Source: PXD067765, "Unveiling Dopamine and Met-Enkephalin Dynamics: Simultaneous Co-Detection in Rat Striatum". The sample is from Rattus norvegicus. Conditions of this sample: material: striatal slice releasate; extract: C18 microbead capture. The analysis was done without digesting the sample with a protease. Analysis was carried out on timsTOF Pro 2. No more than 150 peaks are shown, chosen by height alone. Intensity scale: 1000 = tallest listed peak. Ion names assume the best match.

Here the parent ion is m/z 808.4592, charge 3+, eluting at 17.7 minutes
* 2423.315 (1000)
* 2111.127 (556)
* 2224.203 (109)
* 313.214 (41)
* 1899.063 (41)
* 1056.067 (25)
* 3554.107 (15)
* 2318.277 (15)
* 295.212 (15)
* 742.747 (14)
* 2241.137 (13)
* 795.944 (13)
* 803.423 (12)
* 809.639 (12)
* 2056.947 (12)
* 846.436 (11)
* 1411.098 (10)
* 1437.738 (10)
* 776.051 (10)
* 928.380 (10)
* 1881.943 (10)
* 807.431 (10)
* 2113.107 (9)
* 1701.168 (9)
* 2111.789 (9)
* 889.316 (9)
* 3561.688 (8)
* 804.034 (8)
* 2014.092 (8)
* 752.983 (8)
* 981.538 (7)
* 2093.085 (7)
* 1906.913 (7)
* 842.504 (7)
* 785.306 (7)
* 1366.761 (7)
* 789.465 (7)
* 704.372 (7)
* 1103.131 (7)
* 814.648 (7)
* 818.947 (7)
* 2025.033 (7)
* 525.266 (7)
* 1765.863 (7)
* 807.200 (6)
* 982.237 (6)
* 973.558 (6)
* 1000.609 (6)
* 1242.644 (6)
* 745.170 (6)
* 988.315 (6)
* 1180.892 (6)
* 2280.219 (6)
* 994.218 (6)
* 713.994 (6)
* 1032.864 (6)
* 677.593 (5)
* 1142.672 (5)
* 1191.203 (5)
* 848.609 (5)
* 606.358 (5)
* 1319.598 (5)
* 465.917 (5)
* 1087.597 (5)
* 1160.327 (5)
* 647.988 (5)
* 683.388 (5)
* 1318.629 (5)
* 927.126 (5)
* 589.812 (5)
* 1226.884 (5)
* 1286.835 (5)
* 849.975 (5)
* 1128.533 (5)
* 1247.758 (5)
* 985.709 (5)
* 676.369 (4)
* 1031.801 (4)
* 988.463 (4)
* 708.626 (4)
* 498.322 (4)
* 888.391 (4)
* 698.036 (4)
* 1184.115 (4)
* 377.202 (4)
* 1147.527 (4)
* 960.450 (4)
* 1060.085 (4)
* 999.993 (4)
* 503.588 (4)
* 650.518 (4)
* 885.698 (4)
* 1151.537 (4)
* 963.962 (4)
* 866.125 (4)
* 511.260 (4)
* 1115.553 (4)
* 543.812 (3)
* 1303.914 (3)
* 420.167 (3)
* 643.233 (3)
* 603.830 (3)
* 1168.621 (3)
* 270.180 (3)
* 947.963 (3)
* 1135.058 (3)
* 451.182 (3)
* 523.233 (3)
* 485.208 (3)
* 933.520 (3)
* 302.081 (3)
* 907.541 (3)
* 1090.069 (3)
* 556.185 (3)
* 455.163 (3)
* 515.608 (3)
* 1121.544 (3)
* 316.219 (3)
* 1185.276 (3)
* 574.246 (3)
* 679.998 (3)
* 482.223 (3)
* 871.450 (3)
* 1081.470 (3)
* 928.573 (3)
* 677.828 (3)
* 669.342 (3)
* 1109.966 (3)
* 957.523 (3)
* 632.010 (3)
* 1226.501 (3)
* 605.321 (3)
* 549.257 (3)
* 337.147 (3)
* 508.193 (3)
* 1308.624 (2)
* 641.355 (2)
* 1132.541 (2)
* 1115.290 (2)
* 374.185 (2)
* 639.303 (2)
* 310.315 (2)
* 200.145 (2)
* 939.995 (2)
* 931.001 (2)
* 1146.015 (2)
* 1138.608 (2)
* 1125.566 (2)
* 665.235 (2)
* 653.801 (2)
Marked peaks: 2423.315 (parent); 2111.127 (y20); 2224.203 (y21); 313.214 (b3); 1899.063 (y18); 1056.067 (y20++); 2318.277 (b22); 295.212 (b3-H2O); 846.436 (y8); 2014.092 (y19); 2093.085 (y20-H2O); 789.465 (b15++); 704.372 (y20+++); 1103.131 (b21++); 973.558 (b18++); 683.388 (b13++); 849.975 (y16++); 377.202 (y4); 1168.621 (y11-H2O); 907.541 (b9-H2O); 200.145 (b2); 1138.608 (b11)
Possible peptides:
  AKIPDSIISRGVQVLPRDTASLS - 0.60
  something else - 0.40
Observed mass: 2422.356 Da